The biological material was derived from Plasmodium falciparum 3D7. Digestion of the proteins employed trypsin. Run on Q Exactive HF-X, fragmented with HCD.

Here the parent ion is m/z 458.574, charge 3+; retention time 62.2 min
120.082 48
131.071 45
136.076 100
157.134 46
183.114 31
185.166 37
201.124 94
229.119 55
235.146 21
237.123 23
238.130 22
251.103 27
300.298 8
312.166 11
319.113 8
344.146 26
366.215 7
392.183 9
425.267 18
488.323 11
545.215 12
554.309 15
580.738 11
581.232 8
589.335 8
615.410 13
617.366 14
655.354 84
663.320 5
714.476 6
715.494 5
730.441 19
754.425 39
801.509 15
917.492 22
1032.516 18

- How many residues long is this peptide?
  It has 11 residues.

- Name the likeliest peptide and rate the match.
  LDLDYVTEHIR (prob. 0.99)

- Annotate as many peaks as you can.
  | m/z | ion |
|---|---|
| 425.267 | y3 |
| 554.309 | y4 |
| 655.354 | y5 |
| 754.425 | y6 |
| 917.492 | y7 |
| 1032.516 | y8 |
| 229.119 | b2 |
| 201.124 | a2 |
| 344.146 | internal DLD |
| 392.183 | internal LDY |
| 136.076 | immonium Y |

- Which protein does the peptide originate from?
  Plasmodium RESA N-terminal domain-containing protein (PF3D7_1401600, Q8IM73), residues 317 to 327.

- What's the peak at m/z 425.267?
  The peak at m/z 425.267 comes from y3, that is, the last 3 residues (HIR), charge 1+.

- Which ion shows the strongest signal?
  The identity of the m/z 136.076 peak is immonium Y: the immonium ion of tyrosine.